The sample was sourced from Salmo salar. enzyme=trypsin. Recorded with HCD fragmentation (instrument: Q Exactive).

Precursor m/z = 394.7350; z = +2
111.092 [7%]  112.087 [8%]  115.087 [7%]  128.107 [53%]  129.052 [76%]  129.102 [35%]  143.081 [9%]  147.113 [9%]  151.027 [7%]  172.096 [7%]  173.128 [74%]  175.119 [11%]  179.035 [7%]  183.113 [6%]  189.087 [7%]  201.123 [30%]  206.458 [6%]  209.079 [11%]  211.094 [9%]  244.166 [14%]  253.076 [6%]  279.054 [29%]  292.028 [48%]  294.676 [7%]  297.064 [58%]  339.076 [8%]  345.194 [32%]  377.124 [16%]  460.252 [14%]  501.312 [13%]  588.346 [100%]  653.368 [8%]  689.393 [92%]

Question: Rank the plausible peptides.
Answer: VTSTRPK [confident, 99%]

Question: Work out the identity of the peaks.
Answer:
- 588.346: y5
- 689.393: y6
- 173.128: a2
- 129.102: y1-H2O
- 201.123: b2
- 244.166: y2
- 501.312: y4
- 147.113: y1
- 112.087: R-NH3 immonium
- 189.087: internal-TS
- 294.676: y5^2
- 183.113: b2-H2O

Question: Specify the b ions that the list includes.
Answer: b2.